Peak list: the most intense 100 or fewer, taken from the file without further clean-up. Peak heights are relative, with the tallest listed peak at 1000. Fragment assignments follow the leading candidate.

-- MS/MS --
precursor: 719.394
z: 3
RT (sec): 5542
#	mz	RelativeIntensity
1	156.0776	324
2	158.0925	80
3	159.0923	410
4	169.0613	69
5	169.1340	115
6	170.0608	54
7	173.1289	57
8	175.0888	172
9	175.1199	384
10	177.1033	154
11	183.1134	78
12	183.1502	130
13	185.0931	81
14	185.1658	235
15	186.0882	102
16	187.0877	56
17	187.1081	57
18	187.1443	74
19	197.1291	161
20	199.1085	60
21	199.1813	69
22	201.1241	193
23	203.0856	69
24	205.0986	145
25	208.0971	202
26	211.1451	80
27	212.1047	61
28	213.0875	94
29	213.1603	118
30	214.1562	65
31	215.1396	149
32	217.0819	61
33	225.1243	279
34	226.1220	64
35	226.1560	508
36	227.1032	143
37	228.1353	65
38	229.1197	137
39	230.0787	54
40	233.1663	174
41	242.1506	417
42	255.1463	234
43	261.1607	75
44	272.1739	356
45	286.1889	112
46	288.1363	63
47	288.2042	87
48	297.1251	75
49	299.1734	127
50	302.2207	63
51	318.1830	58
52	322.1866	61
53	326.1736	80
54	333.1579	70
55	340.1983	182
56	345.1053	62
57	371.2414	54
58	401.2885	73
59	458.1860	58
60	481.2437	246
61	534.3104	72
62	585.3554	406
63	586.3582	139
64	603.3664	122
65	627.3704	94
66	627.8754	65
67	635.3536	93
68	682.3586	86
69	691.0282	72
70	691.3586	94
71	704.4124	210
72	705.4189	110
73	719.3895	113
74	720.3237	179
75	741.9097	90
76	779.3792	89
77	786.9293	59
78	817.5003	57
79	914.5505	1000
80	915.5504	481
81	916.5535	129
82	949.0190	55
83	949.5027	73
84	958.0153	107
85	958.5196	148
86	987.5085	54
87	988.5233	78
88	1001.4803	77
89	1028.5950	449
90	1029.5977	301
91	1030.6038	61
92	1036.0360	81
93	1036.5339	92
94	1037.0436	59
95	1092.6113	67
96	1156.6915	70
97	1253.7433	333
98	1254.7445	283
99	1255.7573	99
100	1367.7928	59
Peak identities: y1 (175.1199) | y2 (288.2042) | y3 (401.2885) | y4 (603.3664) | y5 (704.4124) | y6 (817.5003) | y7 (914.5505) | y8 (1028.5950) | y9 (1156.6915) | y10 (1253.7433) | y10 2+ (627.3704) | y11 (1367.7928) | y12 2+ (741.9097) | y16 2+ (958.0153) | b2 (242.1506) | b3 (299.1734) | y1-NH3 (158.0925) | y4-H2O (585.3554) | y16-NH3 2+ (949.5027) | b2-NH3 (225.1243) | a2 (214.1562) | precursor 3+ (719.3895) | internal GFL (318.1830) | internal QGF (333.1579) | internal NPK (340.1983) | internal DDN (345.1053) | immonium W (159.0923) | y4-H2O M+1 (586.3582) | y10 2+ M+1 (627.8754) | y5 M+1 (705.4189) | y7 M+1 (915.5504) | y7 M+2 (916.5535) | y16 2+ M+1 (958.5196) | y8 M+1 (1029.5977) | y8 M+2 (1030.6038) | y10 M+1 (1254.7445) | y10 M+2 (1255.7573)
Candidate: LQGFLDDNPKNPITW(+15.99)LIR, 0.90
Chemical formula: C99H154N26O28 | Intensity explained: 50% | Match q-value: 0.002 | Source protein: Nitrite oxidoreductase subunit B (narH, Q1PZD5) | Residues: 268-285 | Protein's organism: Kuenenia stuttgartiensis | Stretches of unproven order: L1-Q2, F4-D6

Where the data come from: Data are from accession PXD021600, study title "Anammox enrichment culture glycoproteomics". Organisms in this study: Candidatus Kuenenia stuttgartensis and Candidatus Brocadia sapporoensis. The sample: material: enrichment culture biomass. The digesting enzyme was trypsin. Precursors were fragmented using HCD; instrument: Q Exactive.